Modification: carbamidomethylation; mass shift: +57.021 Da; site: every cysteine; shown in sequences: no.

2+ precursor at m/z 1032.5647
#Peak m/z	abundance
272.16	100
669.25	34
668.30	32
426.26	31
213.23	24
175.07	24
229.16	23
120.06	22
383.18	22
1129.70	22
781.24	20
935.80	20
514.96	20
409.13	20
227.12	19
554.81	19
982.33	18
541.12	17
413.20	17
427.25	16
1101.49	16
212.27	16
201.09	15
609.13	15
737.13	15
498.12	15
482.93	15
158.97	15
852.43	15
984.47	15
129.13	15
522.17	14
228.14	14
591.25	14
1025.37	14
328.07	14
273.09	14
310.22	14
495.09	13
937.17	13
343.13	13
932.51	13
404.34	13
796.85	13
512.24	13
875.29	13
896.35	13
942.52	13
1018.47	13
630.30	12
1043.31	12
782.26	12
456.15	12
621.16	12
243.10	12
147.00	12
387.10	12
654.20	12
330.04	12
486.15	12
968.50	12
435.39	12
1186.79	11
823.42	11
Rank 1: IVITIAEDLAEDIPIADPR
Conf.: 0.99
Matched intensity: 22%
Backbone bonds with an ion: 9 of 18
Source protein: Nuclear pore complex protein Nup133 (Nup133, Q9VCW3)
Measured neutral mass: 2063.115 Da
Fragment annotation: 175.07 y1; 213.23 b2; 272.16 y2; 387.10 y3; 427.25 b4; 668.30 y6; 896.35 y8; 968.50 b9; 1025.37 y9

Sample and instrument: Organisms in this study: Drosophila melanogaster and Homo sapiens. Nuclear extracts, anti-FLAG agarose immunoprecipitation, S-Trap digestion with trypsin; nanoLC-MS/MS on C18 PepMap column, Orbitrap Fusion, positive mode top-speed DDA with ion-trap CID MS/MS, label free. Experimental condition: strain: S2. Digestion of the proteins employed trypsin. Spectrometer: Orbitrap Fusion. The fragment scans are low resolution (about ±0.5 m/z).